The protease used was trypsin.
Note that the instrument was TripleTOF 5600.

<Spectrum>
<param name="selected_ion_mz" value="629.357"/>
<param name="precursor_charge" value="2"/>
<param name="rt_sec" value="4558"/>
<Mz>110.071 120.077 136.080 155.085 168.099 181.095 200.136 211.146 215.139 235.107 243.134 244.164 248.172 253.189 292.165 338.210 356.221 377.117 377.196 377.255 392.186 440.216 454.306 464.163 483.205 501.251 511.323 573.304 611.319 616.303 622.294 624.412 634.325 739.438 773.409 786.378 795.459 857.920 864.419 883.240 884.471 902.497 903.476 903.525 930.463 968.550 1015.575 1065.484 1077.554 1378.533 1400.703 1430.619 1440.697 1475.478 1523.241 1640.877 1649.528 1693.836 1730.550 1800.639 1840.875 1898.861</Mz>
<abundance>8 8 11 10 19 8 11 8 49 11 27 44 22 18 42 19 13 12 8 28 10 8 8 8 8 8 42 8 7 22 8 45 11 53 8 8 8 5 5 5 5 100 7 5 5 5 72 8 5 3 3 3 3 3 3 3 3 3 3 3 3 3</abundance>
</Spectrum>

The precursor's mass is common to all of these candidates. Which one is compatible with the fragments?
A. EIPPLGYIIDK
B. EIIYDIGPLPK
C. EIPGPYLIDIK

It is B, EIIYDIGPLPK.

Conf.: 0.99
Peak assignments:
m/z 211.146: internal PL
m/z 215.139: a2
m/z 243.134: b2
m/z 244.164: y2
m/z 338.210: b3-H2O
m/z 356.221: b3
m/z 454.306: y4
m/z 511.323: y5
m/z 616.303: b5-H2O
m/z 624.412: y6
m/z 739.438: y7
m/z 884.471: y8-H2O
m/z 902.497: y8
m/z 1015.575: y9